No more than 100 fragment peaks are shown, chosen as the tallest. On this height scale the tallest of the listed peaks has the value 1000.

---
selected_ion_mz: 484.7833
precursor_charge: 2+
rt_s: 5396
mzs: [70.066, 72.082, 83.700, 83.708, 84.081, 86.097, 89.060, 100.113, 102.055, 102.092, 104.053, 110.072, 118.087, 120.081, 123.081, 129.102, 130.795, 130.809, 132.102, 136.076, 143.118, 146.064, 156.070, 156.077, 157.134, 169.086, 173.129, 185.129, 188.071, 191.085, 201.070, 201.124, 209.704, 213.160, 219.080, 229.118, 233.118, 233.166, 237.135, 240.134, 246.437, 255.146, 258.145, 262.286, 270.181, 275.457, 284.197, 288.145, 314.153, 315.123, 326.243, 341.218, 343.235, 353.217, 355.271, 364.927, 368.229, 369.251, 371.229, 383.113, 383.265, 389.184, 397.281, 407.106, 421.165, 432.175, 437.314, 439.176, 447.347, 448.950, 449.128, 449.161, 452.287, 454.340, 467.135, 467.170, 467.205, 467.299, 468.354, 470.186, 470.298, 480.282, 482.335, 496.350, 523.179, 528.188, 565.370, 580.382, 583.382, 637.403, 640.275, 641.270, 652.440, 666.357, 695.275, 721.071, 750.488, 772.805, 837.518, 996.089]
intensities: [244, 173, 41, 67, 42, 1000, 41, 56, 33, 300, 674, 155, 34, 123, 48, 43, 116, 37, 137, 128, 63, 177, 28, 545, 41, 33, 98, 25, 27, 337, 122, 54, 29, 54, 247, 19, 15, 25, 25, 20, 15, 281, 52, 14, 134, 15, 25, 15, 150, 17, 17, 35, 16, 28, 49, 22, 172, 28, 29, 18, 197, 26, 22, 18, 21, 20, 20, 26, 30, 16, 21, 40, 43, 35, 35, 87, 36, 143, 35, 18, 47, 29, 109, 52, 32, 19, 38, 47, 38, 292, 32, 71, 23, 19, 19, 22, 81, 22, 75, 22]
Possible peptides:
1. MSLGLVLVH, 99%
Modified residues: none | Chemical formula: C44H77N11O11S | Monoisotopic mass: 967.5525 Da | Precursor mass error: -0.4 ppm | Share of listed intensity explained: 61% | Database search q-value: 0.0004 | Protein's organism: Homo sapiens | Measured neutral mass: 967.552 Da | Order taken from the database: none
Fragment matches: y1 (156.077), y2 (255.146), y3 (368.229), y4 (467.299), y5 (580.382), y6 (637.403), y7 (750.488), y8 (837.518), b2 (219.080), b4 (389.184), y2-H2O (237.135), b2-H2O (201.070), b3-H2O (314.153), a2 (191.085), int(SL-CO) (173.129), int(SL) (201.124), int(LV) (213.160), int(SLG-H2O) (240.134), int(SLG) (258.145), int(GLV) (270.181), int(LGL) (284.197), int(LVL) (326.243), int(SLGL) (371.229), int(LGLV) (383.265), immonium V (72.082), immonium L/I (86.097), immonium M (104.053), immonium H (110.072)

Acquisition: The sample was obtained from Homo sapiens. Sample conditions: material: leukemic blasts; clinical group: acute myeloid leukemia; extract: MHC class I peptides. The workflow contained no protease digestion step. Acquisition instrument: Q Exactive HF.